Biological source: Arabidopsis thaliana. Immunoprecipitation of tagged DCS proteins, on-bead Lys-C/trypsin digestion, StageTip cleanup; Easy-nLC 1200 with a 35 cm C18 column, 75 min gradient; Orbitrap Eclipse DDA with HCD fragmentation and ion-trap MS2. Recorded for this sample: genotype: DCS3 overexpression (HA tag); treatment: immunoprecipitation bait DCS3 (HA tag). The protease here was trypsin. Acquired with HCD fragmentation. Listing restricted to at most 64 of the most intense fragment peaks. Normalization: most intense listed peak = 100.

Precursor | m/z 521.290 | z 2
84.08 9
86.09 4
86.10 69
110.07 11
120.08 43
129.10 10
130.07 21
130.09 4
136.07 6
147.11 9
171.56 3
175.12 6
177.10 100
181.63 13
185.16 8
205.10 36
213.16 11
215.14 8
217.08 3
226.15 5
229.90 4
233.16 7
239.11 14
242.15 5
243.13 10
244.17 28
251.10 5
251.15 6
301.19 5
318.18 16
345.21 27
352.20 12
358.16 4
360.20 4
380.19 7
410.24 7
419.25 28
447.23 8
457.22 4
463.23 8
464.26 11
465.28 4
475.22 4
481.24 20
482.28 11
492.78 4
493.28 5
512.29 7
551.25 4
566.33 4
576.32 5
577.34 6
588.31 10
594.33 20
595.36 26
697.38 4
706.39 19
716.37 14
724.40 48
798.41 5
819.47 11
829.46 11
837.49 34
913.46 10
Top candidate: GFLEIHTPK
Estimated probability: 99%
Also possible: n/a
PTMs: none | Calculated mass: 1040.5655 Da | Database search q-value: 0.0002 | Order not shown by the fragments: none
Ion assignments:
| m/z | ion |
|---|---|
| 84.08 | immonium K-NH3 |
| 86.10 | immonium L/I |
| 110.07 | immonium H |
| 120.08 | immonium F |
| 129.10 | y_1-H2O |
| 130.09 | y_1-NH3 |
| 147.11 | y_1 |
| 177.10 | a_2 |
| 205.10 | b_2 |
| 215.14 | internal-LE-CO |
| 226.15 | y_2-H2O |
| 239.11 | internal-HT |
| 243.13 | internal-LE |
| 244.17 | y_2 |
| 251.15 | internal-IH |
| 318.18 | b_3 |
| 345.21 | y_3 |
| 352.20 | internal-IHT |
| 380.19 | internal-EIH |
| 410.24 | y_7-H2O^2 |
| 419.25 | y_7^2 |
| 447.23 | b_4 |
| 464.26 | y_4-H2O |
| 481.24 | internal-EIHT |
| 482.28 | y_4 |
| 492.78 | y_8^2 |
| 493.28 | internal-LEIH |
| 512.29 | prec-H2O^2 |
| 577.34 | y_5-H2O |
| 595.36 | y_5 |
| 706.39 | y_6-H2O |
| 724.40 | y_6 |
| 798.41 | b_7 |
| 819.47 | y_7-H2O |
| 837.49 | y_7 |